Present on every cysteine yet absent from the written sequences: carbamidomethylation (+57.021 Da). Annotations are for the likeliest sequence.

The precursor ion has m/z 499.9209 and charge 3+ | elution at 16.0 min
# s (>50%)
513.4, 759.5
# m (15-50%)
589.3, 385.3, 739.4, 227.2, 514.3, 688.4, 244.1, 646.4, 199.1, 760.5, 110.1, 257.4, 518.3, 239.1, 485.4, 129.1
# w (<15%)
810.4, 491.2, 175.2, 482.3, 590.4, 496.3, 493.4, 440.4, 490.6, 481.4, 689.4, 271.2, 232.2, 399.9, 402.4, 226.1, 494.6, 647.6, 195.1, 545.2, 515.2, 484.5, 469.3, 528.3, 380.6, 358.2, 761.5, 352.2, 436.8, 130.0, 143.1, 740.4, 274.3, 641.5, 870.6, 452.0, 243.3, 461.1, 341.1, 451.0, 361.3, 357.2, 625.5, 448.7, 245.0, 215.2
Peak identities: 244.1 = y2, 358.2 = y3, 518.3 = y4, 589.3 = y5, 688.4 = y6, 759.5 = y7, 493.4 = y9++, 385.3 = b3, 513.4 = b4, 257.4 = b4++, 739.4 = b6, 810.4 = b7, 227.2 = y2-NH3, 870.6 = y8-H2O, 484.5 = y9-H2O++, 496.3 = b4-NH3, 361.3 = b6-H2O++, 514.3 = b4 13C, 590.4 = y5 13C, 689.4 = y6 13C, 740.4 = b6 13C, 760.5 = y7 13C
Sequence: RVEQPEAVACNPK
Estimated probability: 0.99
Chemical formula: C62H104N20O21S
Theoretical neutral mass: 1496.7406 Da
Precursor mass error: +0.2 ppm
From protein: Uncharacterized protein (TGME49_235340, S8EWI7)
Species: Toxoplasma gondii
Measured neutral mass: 1496.741 Da
Order not fixed by the main ion series: R1-E3, P5-E6, P12-K13

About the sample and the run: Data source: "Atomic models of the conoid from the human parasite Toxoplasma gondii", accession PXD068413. The origin of the sample is Toxoplasma gondii. Protein digestion was performed with trypsin. MS instrument: Orbitrap Eclipse. MS2 resolution: low (0.5 m/z tolerance).